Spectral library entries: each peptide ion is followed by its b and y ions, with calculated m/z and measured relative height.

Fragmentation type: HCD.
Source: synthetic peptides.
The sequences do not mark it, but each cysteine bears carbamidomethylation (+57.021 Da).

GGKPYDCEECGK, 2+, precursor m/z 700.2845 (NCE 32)
[147.11, 3.6] = y1,
[204.13, 9.2] = y2,
[243.15, 11.2] = b3,
[364.16, 13.0] = y3,
[493.21, 6.1] = y4,
[579.22, 23.0] = y9²⁺,
[643.26, 9.9] = y10²⁺,
[782.28, 13.1] = y6,
[897.31, 15.3] = y7,
[1060.37, 13.8] = y8,
[1157.42, 100.0] = y9

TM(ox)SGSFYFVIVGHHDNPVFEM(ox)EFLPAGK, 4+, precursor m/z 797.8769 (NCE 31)
[147.11, 2.3] = y1,
[204.13, 13.7] = y2,
[249.09, 21.3] = b2,
[275.17, 6.9] = y3,
[336.12, 1.6] = b3,
[372.22, 100.0] = y4,
[454.73, 2.5] = y8²⁺,
[485.31, 12.5] = y5,
[592.79, 3.2] = y10²⁺,
[603.61, 28.3] = b16³⁺,
[627.24, 1.8] = b6,
[632.38, 13.4] = y6,
[635.96, 9.4] = b17³⁺,
[761.02, 1.8] = b20³⁺,
[761.42, 11.3] = y7,
[790.31, 6.1] = b7,
[853.04, 2.2] = b22³⁺,
[873.91, 7.3] = y15²⁺,
[904.91, 23.3] = b16²⁺,
[908.45, 11.3] = y8,
[937.38, 6.0] = b8,
[953.43, 2.2] = b17²⁺,
[1002.97, 2.5] = b18²⁺,
[1036.44, 5.5] = b9,
[1037.50, 9.2] = y9,
[1126.56, 2.9] = y20²⁺,
[1184.57, 20.8] = y10

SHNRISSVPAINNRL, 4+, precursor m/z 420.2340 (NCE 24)
[132.10, 25.9] = y1,
[225.10, 3.8] = b2,
[258.65, 2.0] = y4²⁺,
[288.20, 1.6] = y2,
[315.19, 3.9] = y5²⁺,
[326.84, 1.8] = b9³⁺,
[348.18, 1.7] = b6²⁺,
[388.22, 3.0] = b11³⁺,
[391.70, 11.1] = b7²⁺,
[399.24, 6.0] = y7²⁺,
[402.25, 12.9] = y3,
[441.23, 63.1] = b8²⁺,
[489.76, 28.4] = b9²⁺,
[516.29, 100.0] = y4,
[525.28, 72.1] = b10²⁺,
[581.82, 1.8] = b11²⁺,
[629.37, 13.8] = y5,
[700.41, 3.2] = y6,
[727.42, 2.0] = y13²⁺,
[782.39, 3.5] = b7,
[881.46, 18.2] = b8

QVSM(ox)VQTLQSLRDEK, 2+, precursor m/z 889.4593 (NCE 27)
[228.13, 29.7] = b2,
[276.16, 100.0] = y2,
[547.28, 28.3] = y4,
[660.37, 19.3] = y5,
[747.40, 29.4] = y6,
[775.90, 83.3] = y13²⁺,
[816.41, 24.1] = b14²⁺,
[825.43, 26.5] = y14²⁺,
[875.46, 51.6] = y7,
[988.54, 52.7] = y8,
[1089.59, 70.6] = y9,
[1217.65, 32.6] = y10

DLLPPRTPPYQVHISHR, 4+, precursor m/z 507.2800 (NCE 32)
[175.12, 16.6] = y1,
[229.12, 36.3] = b2,
[325.18, 14.3] = y5²⁺,
[342.20, 1.5] = b3,
[374.71, 3.7] = y6²⁺,
[399.21, 16.6] = y3,
[438.74, 1.5] = y7²⁺,
[512.29, 20.5] = y4,
[529.95, 10.7] = y13³⁺,
[562.31, 100.0] = y14³⁺,
[600.00, 40.6] = y15³⁺,
[617.33, 3.8] = y10²⁺,
[649.35, 27.3] = y5,
[667.85, 1.3] = y11²⁺,
[748.42, 11.4] = y6,
[794.43, 19.8] = y13²⁺,
[842.96, 2.2] = y14²⁺,
[876.48, 1.5] = y7,
[1039.54, 1.7] = y8

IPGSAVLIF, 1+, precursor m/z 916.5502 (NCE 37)
[166.09, 1.3] = y1,
[211.14, 10.9] = b2,
[268.17, 8.0] = b3,
[279.17, 6.0] = y2,
[355.20, 13.5] = b4,
[426.23, 43.6] = b5,
[525.30, 100.0] = b6,
[638.39, 16.2] = b7,
[803.47, 2.0] = y8

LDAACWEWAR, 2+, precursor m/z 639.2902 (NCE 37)
[175.12, 49.7] = y1,
[229.12, 100.0] = b2,
[246.16, 14.7] = y2,
[300.16, 53.0] = b3,
[371.19, 7.2] = b4,
[432.24, 42.4] = y3,
[561.28, 39.9] = y4,
[747.36, 67.5] = y5,
[907.39, 85.4] = y6,
[978.43, 59.2] = y7,
[1049.46, 60.4] = y8,
[1164.49, 37.1] = y9

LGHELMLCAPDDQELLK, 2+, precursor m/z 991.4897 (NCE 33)
[147.11, 18.7] = y1,
[260.20, 23.4] = y2,
[308.17, 77.2] = b3,
[373.28, 16.1] = y3,
[437.21, 100.0] = b4,
[502.32, 14.4] = y4,
[513.25, 1.3] = b9²⁺,
[550.30, 80.4] = b5,
[630.38, 28.5] = y5,
[676.80, 1.9] = b12²⁺,
[681.34, 82.0] = b6,
[740.83, 5.1] = b13²⁺,
[745.41, 22.2] = y6,
[794.42, 45.4] = b7,
[805.35, 12.3] = b14²⁺,
[860.44, 3.8] = y7,
[861.89, 1.7] = b15²⁺,
[906.44, 19.2] = y15²⁺,
[934.95, 2.8] = y16²⁺,
[954.45, 28.3] = b8,
[957.49, 80.4] = y8,
[1025.49, 38.1] = b9,
[1028.53, 44.2] = y9,
[1188.56, 56.5] = y10,
[1237.57, 2.7] = b11,
[1301.64, 52.0] = y11,
[1352.60, 6.4] = b12,
[1432.68, 43.8] = y12,
[1480.66, 3.1] = b13,
[1545.77, 28.3] = y13,
[1609.70, 6.1] = b14,
[1674.81, 13.7] = y14,
[1722.78, 3.7] = b15,
[1835.87, 2.0] = b16